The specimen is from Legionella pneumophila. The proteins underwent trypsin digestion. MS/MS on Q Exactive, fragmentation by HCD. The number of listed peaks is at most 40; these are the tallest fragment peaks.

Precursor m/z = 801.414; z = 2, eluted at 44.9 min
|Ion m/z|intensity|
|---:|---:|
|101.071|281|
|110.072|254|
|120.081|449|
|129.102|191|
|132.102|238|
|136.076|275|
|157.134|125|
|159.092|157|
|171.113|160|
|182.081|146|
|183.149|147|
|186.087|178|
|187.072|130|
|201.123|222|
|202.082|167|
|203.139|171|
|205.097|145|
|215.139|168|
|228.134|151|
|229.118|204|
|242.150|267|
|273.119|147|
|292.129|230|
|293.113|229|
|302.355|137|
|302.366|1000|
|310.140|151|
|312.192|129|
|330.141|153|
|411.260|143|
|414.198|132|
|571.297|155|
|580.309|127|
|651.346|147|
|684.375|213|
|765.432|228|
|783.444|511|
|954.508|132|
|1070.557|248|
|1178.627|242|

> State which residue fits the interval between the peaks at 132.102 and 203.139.
That is a gap of 71.037, so it matches alanine (A) (residue mass 71.037).

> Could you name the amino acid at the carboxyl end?
Leucine or isoleucine [L/I].

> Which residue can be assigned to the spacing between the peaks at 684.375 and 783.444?
The separation is 99.069, consistent with valine (V) at residue mass 99.068.

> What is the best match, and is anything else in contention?
TPIVC[Carbamidomethyl]IVTGEAGSGGAL
Estimated confidence: 99%
Not ruled out: -

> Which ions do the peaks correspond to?
b7+ 783.444
y3-H2O+ 242.150
b10+ 1070.557
y1+ 132.102
b7-H2O+ 765.432
b6+ 684.375
int GGA 186.087
y2+ 203.139
int GSG 202.082
a2+ 171.113
int AGSG 273.119
b4+ 411.260
b3+ 312.192

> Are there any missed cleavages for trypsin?
The peptide contains none.

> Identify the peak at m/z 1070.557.
The m/z 1070.557 peak is b10+, meaning the first 10 residues (TPIVCIVTGE), charge 1+.